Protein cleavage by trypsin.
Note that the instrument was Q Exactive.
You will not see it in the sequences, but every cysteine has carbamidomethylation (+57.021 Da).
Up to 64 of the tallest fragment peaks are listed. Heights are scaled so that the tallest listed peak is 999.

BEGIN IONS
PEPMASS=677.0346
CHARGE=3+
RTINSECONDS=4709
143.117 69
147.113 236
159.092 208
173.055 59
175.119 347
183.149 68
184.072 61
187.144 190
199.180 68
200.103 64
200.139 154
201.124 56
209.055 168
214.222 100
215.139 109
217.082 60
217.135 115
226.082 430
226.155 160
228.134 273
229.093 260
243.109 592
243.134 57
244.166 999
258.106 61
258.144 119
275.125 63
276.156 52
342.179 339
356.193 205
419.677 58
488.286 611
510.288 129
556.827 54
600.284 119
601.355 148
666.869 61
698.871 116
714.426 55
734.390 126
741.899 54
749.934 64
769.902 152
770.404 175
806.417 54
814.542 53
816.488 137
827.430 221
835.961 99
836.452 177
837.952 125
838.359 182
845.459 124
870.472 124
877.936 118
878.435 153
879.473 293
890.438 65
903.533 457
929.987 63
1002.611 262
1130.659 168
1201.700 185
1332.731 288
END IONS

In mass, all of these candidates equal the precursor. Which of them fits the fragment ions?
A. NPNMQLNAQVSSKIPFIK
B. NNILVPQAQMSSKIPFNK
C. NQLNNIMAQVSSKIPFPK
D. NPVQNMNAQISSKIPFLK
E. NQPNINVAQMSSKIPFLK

Choose C, NQLNNIMAQVSSKIPFPK. The counts of b and y ions that match are 1 for A, 3 for B, 13 for C, 1 for D and 3 for E.

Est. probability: 0.99
Assignments:
mz,ion
147.11,y1
200.10,AQ internal
200.14,LN-CO internal
226.08,b2-NH3
226.16,y2-H2O
228.13,LN internal
229.09,NN internal
243.11,b2
244.17,y2
342.18,LNN internal
356.19,b3
488.29,y4
556.83,y10-H2O^2
601.36,y11^2
666.87,y12^2
816.49,y7
903.53,y8
1002.61,y9
1130.66,y10
1201.70,y11
1332.73,y12